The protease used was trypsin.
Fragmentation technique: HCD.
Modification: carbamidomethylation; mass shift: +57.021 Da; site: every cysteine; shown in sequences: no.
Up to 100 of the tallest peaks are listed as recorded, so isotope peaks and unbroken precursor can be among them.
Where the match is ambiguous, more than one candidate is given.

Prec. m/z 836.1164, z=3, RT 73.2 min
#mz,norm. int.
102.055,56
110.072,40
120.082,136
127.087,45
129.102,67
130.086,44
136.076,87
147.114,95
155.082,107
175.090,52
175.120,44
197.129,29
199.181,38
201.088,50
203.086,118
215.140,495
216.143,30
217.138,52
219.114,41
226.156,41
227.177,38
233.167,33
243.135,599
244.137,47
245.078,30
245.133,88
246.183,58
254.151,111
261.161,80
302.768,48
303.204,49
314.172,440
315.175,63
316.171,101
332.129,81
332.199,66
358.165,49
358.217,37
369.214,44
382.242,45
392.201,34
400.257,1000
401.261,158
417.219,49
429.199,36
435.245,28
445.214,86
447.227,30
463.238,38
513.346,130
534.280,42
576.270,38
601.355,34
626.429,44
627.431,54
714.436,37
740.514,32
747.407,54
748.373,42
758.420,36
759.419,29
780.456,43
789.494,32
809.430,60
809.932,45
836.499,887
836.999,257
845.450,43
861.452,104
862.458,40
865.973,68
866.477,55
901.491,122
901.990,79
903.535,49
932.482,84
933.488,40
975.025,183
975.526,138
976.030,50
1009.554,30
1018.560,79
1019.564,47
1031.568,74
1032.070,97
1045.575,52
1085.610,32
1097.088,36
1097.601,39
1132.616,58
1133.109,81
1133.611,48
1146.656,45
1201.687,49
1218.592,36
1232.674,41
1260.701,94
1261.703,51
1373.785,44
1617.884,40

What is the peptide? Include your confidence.
LEAMLFAIDEINKDNYLLPGVK
Confidence: 99%
Could also be: nothing close

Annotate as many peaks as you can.
147.11 = y1, 246.18 = y2, 303.20 = y3, 400.26 = y4, 513.35 = y5, 626.43 = y6, 789.49 = y7, 903.54 = y8, 1018.56 = y9, 1146.66 = y10, 1260.70 = y11, 1373.79 = y12, 809.43 = y14 2+, 865.97 = y15 2+, 901.49 = y16 2+, 975.03 = y17 2+, 1031.57 = y18 2+, 1097.09 = y19 2+, 1132.62 = y20 2+, 243.14 = b2, 314.17 = b3, 445.21 = b4, 129.10 = y1-H2O, 130.09 = y1-NH3, 215.14 = a2, 417.22 = a4, 127.09 = int. PG-CO, 155.08 = int. PG, 175.09 = int. AM-CO, 199.18 = int. LL-CO, 201.09 = int. EA, 203.09 = int. AM, 217.14 = int. ML-CO, 219.11 = int. FA, 227.18 = int. LL, 233.17 = int. LF-CO, 245.08 = int. DE, 245.13 = int. ML, 254.15 = int. PGV, 261.16 = int. LF, 316.17 = int. AML, 332.13 = int. EAM, 332.20 = int. LFA, 358.17 = int. IDE, 392.20 = int. MLF, 429.20 = int. AIDE, 447.23 = int. FAID, 463.24 = int. AMLF, 102.06 = imm(E), 120.08 = imm(F), 136.08 = imm(Y), 216.14 = a2 13C, 244.14 = b2 13C, 315.18 = b3 13C, 401.26 = y4 13C, 809.93 = y14 2+ 13C, 866.48 = y15 2+ 13C, 901.99 = y16 2+ 13C, 975.53 = y17 2+ 13C, 976.03 = y17 2+ 13C2, 1019.56 = y9 13C, 1032.07 = y18 2+ 13C, 1133.11 = y20 2+ 13C, 1133.61 = y20 2+ 13C2, 1261.70 = y11 13C

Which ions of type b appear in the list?
b2, b3 and b4.

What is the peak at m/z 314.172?
The peak at m/z 314.172 belongs to b3, i.e. the first 3 residues (LEA), charge 1+.

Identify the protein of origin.
Metabotropic glutamate receptor 3 (Grm3, Q9QYS2, Mus musculus), residues 69 to 90 (other genes whose proteins hold it: 1).

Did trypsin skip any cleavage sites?
Cleavage was missed after K13, for a total of 1.